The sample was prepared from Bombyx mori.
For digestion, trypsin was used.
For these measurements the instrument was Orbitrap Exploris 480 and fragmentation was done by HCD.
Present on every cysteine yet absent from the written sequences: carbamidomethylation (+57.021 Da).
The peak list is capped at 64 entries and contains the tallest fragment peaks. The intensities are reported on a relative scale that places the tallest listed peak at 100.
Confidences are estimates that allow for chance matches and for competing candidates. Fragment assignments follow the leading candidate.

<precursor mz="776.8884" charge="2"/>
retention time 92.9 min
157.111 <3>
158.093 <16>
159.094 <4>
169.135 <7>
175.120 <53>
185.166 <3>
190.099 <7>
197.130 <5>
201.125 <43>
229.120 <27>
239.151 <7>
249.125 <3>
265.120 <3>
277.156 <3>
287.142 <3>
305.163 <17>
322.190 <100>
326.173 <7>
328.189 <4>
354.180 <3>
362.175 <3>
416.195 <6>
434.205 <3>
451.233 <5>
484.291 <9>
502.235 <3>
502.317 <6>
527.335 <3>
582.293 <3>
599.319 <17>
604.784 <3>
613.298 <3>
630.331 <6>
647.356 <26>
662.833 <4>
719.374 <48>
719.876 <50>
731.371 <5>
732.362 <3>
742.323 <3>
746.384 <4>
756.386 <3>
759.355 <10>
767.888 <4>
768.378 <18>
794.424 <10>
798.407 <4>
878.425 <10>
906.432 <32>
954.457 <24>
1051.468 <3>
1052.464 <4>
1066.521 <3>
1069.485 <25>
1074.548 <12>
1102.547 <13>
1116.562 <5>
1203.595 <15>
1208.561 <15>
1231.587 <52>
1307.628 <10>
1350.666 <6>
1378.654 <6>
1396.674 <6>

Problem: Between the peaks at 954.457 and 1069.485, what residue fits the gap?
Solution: The spacing comes out at 115.028. That corresponds to aspartate (D), residue mass 115.027.

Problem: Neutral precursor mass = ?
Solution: Taking the proton mass 1.00728 off the m/z and then multiplying by 2 gives 1551.762 Da.

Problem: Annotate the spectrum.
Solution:
| m/z | ion |
|---|---|
| 175.120 | y1 |
| 322.190 | y2 |
| 451.233 | y3 |
| 647.356 | y5 |
| 794.424 | y6 |
| 954.457 | y7 |
| 1069.485 | y8 |
| 613.298 | y9++ |
| 662.833 | y10++ |
| 719.374 | y11++ |
| 229.120 | b2 |
| 328.189 | b3 |
| 484.291 | b4 |
| 599.319 | b5 |
| 759.355 | b6 |
| 1102.547 | b9 |
| 1231.587 | b10 |
| 1378.654 | b11 |
| 157.111 | y1-H2O |
| 158.093 | y1-NH3 |
| 305.163 | y2-NH3 |
| 434.205 | y3-NH3 |
| 630.331 | y5-NH3 |
| 1051.468 | y8-H2O |
| 1052.464 | y8-NH3 |
| 1208.561 | y9-NH3 |
| 604.784 | y9-NH3++ |
| 1307.628 | y10-NH3 |
| 582.293 | b5-NH3 |
| 742.323 | b6-NH3 |
| 201.125 | a2 |
| 1074.548 | a9 |
| 1203.595 | a10 |
| 1350.666 | a11 |
| 767.888 | parent-H2O++ |
| 768.378 | parent-NH3++ |
| 169.135 | internal PV-CO |
| 197.130 | internal PV |
| 326.173 | internal PVE |
| 719.876 | y11++ 13C |

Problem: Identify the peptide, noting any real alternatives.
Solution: DIVRDCFPVEFR (99%)

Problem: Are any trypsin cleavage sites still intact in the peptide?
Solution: Missed sites: 1, after R4.

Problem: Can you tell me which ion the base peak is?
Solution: m/z 322.190 is y2: the last 2 residues (FR), charge 1+.

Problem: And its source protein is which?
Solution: Low molecular mass lipoprotein 3 (LP3, Q00802), residues 88 to 99 (other genes whose proteins hold it: 6).